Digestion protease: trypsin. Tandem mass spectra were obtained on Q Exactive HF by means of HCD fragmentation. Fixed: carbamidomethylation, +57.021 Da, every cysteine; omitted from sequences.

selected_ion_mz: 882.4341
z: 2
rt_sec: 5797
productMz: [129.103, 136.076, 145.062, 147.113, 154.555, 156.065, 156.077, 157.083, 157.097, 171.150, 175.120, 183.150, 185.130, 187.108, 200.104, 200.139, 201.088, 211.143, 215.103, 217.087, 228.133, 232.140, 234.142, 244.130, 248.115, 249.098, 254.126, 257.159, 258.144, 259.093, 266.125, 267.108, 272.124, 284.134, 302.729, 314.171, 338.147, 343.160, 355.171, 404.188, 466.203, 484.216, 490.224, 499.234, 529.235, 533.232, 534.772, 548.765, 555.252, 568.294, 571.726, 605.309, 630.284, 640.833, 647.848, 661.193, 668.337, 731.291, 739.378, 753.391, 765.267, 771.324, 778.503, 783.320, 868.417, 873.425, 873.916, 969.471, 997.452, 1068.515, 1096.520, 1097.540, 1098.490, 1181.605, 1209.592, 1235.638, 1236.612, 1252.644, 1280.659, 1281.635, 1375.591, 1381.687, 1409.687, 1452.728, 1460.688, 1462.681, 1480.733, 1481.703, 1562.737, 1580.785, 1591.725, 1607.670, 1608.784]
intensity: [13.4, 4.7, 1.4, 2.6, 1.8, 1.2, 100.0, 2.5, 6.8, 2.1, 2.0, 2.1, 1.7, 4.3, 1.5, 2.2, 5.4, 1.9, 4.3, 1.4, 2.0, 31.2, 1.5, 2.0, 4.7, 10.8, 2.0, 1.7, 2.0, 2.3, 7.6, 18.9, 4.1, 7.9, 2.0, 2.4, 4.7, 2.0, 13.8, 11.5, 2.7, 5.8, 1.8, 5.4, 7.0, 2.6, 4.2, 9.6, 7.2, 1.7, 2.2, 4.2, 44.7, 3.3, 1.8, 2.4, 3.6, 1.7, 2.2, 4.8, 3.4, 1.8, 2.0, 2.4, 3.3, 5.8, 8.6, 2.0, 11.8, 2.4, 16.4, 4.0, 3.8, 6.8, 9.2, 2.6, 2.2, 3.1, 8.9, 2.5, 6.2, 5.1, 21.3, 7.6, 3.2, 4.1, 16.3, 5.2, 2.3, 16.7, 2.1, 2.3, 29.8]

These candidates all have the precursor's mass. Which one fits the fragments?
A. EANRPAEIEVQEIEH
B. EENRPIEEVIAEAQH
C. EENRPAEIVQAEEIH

(B)
Series b and y, matched ions: 4 for A, 23 for B and 6 for C.

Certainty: almost certain, 99%
Ions assigned: y1 at 156.077, int. PI-CO at 183.150, int. IA at 185.130, int. AQ at 200.104, int. AE at 201.088, int. PI at 211.143, b2 at 259.093, y2-H2O at 266.125, y2-NH3 at 267.108, int. AEA at 272.124, y2 at 284.134, int. IAE at 314.171, y3-NH3 at 338.147, y3 at 355.171, y4-H2O at 466.203, y4 at 484.216, b8-H2O(2+) at 490.224, b8(2+) at 499.234, b4 at 529.235, b9(2+) at 548.765, y5 at 555.252, int. PIEEV at 568.294, b10(2+) at 605.309, b11(2+) at 640.833, y6 at 668.337, b6 at 739.378, y13(2+) at 753.391, b7 at 868.417, precursor-H2O(2+) at 873.425, precursor-NH3(2+) at 873.916, a8 at 969.471, b8 at 997.452, b9 at 1096.520, b10 at 1209.592, y11 at 1235.638, b11 at 1280.659, b12 at 1409.687, a13 at 1452.728, b13 at 1480.733, a14 at 1580.785, b14 at 1608.784